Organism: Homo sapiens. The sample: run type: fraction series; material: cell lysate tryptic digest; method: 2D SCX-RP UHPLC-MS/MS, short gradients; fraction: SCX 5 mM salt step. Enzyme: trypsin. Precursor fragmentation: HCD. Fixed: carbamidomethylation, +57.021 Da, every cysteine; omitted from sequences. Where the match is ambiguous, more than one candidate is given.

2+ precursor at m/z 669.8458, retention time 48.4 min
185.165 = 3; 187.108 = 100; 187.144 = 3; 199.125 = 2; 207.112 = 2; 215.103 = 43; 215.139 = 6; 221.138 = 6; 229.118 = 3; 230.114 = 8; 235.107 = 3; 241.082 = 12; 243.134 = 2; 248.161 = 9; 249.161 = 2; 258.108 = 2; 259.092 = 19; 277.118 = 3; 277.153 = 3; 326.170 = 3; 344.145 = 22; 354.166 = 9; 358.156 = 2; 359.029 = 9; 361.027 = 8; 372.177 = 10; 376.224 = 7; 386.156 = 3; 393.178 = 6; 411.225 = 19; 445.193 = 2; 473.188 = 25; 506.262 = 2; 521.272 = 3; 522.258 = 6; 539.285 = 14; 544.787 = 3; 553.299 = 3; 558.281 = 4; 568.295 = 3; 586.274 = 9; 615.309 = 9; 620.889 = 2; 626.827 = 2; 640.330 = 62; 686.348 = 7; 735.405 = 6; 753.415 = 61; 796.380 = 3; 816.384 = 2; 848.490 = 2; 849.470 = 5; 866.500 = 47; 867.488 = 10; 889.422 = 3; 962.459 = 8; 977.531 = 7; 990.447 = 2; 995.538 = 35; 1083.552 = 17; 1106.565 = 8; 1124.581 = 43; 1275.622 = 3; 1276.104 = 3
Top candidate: DVQ(+0.98)ELLTQYTK
Confidence in the match: very strong
Alternative assignments: none in contention
PTMs: deamidation on Q3
Error: +4.2 ppm
Matched intensity: 81%
Source protein: Signal recognition particle subunit SRP54 (SRP54, P61011)
Location: 416-426
Residues the ladder does not order: D1-V2, T10-K11
Interpreted peaks: 248.161 = y2, 411.225 = y3, 539.285 = y4, 640.330 = y5, 753.415 = y6, 866.500 = y7, 995.538 = y8, 1124.581 = y9, 215.103 = b2, 344.145 = b3, 473.188 = b4, 586.274 = b5, 521.272 = y4-H2O, 522.258 = y4-NH3, 735.405 = y6-H2O, 848.490 = y7-H2O, 849.470 = y7-NH3, 977.531 = y8-H2O, 1106.565 = y9-H2O, 187.108 = a2, 445.193 = a4, 558.281 = a5, 187.144 = int. LT-CO, 215.139 = int. LT, 229.118 = int. VQ(+0.98), 230.114 = int. TQ, 241.082 = int. Q(+0.98)E-H2O, 243.134 = int. EL, 259.092 = int. Q(+0.98)E, 354.166 = int. Q(+0.98)EL-H2O, 372.177 = int. Q(+0.98)EL, 393.178 = int. TQY, 506.262 = int. LTQY